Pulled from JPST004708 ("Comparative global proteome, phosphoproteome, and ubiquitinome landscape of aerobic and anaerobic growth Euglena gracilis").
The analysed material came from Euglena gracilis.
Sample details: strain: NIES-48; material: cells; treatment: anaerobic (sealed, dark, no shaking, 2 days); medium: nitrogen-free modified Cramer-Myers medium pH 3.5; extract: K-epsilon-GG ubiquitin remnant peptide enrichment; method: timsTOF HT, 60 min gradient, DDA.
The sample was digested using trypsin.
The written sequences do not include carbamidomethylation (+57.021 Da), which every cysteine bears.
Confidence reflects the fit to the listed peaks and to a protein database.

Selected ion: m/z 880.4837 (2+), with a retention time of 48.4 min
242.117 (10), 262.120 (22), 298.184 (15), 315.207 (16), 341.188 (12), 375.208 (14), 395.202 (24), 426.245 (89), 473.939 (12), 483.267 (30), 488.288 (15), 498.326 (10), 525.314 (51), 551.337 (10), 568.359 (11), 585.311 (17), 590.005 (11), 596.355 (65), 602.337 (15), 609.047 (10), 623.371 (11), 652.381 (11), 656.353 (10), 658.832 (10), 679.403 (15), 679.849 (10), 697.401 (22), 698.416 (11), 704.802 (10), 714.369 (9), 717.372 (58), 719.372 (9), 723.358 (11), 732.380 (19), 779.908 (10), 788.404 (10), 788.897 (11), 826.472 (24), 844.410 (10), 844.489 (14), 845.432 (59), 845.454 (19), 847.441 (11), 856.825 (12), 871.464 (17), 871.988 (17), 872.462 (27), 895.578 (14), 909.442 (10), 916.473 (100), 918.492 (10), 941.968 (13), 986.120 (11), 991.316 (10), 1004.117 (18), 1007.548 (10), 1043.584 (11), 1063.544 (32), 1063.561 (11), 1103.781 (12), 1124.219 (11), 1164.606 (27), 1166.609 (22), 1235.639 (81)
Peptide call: LALQVATFAQDNLISR
P(correct): 90%
Mods: none | Molecular formula: C78H130N22O24 | Calculated mass: 1758.9628 Da | Intensity explained: 41% | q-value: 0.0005 | Precursor neutral mass: 1758.953 Da | Order not shown by the fragments: L1-A2, L3-V5, D11-R16
Peak labels: y6 (717.37), y7 (845.45), y8 (916.47), y9 (1063.56), y10 (1164.61), y11 (1235.64), y14++ (788.40), b6 (596.36), b7 (697.40), b8 (844.49), b10 (1043.58), y12-H2O++ (658.83), y13-NH3++ (723.36), y14-NH3++ (779.91), b7-H2O (679.40), b8-H2O (826.47), p-H2O++ (871.46), p-NH3++ (871.99), b7 13C (698.42), y14++ 13C (788.90)